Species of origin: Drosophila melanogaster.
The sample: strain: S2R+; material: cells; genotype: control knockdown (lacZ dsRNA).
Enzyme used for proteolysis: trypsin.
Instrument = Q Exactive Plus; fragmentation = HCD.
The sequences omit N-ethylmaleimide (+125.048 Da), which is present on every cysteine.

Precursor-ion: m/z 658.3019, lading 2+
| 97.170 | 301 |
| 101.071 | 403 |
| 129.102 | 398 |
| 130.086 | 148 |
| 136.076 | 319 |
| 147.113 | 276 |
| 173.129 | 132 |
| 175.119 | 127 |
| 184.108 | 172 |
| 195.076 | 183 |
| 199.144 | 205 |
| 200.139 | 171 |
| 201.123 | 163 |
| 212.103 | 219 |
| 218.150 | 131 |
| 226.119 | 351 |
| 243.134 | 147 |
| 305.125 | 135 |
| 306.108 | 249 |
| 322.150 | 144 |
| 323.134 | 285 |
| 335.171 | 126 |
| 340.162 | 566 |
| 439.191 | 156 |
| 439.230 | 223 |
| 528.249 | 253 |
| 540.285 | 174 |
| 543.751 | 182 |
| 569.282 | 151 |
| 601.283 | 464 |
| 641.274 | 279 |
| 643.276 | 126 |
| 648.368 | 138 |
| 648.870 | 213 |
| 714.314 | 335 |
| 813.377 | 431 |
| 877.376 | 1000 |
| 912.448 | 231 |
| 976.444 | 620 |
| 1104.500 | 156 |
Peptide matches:
- NPQVYADM[Oxidation]YAK - 0.99
PTMs: oxidation on M8
Chemical formula: C58H86N14O19S
Precursor mass error: -1.7 ppm
Intensity explained: 79%
Cleavages seen: 9 of 10
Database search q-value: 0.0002
Protein match: Secretory 16, isoform I (Sec16, X2JEM2)
Location: 953-963
Precursor neutral mass: 1314.589 Da
Interpreted peaks:
101.071: immonium Q
129.102: y1-H2O
130.086: y1-NH3
136.076: immonium Y
147.113: y1
184.108: a2
195.076: b2-NH3
200.139: y2-H2O
201.123: y2-NH3
212.103: b2
218.150: y2
226.119: int(PQ)
322.150: b3-H2O
323.134: b3-NH3
340.162: b3
439.191: y7²⁺
439.230: b4
528.249: y4
543.751: y9-H2O²⁺
569.282: y10-CH4SO²⁺
601.283: y10²⁺
643.276: y5
714.314: y6
813.377: y7-CH4SO
877.376: y7
912.448: y8-CH4SO
976.444: y8
1104.500: y9